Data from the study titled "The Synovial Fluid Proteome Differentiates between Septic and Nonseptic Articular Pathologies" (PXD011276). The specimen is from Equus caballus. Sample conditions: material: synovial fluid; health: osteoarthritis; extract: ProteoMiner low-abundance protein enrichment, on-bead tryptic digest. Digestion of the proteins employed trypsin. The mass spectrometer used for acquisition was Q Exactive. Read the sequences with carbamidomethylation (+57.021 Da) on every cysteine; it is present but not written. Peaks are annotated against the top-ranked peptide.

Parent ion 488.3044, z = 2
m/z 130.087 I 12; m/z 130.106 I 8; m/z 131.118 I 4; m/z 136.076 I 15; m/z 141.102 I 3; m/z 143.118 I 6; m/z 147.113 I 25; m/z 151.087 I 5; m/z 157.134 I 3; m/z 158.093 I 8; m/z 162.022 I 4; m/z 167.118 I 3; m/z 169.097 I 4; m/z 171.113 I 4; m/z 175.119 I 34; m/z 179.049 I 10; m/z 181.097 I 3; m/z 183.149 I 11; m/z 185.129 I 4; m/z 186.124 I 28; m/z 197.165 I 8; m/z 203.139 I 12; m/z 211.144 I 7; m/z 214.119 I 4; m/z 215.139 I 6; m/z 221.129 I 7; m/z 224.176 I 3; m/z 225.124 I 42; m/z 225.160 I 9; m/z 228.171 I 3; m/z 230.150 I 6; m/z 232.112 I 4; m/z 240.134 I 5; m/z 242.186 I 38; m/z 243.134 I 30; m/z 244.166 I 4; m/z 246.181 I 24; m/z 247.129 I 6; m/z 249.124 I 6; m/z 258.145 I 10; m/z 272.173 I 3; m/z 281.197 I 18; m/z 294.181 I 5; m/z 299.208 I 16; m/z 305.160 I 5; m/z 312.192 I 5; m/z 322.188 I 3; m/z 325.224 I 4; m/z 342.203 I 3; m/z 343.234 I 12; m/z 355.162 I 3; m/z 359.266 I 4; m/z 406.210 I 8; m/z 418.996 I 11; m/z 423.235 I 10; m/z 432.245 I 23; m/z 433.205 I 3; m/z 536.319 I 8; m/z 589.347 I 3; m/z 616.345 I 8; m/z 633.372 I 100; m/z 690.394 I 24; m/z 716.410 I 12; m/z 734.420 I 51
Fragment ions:
633.372,y5
734.420,y6
242.186,b2
175.119,y1
716.410,y6-18
343.234,b3
183.149,int(PI-28)
423.235,y3
225.160,b2-17
616.345,y5-17
536.319,y4
158.093,y1-17
406.210,y3-17
221.129,int(TF-28)
211.144,int(PI)
249.124,int(TF)
230.150,int(KT)
215.139,int(IT)
312.192,int(TPI)
305.160,y2-17
294.181,int(TPI-18)
325.224,b3-18
322.188,y2
224.176,b2-18
Best hit: LKTPITFR
Probability correct: 99%
Could also be: nothing close
PTMs: none; Chemical formula: C46H78N12O11; Calculated monoisotopic mass: 974.5913 Da; Precursor error: +3.0 ppm; Share of listed intensity explained: 47%; Bonds covered: 6 of 7; Organism: Equus caballus; Observed mass: 974.594 Da; Residues whose order the peaks leave open: L1-K2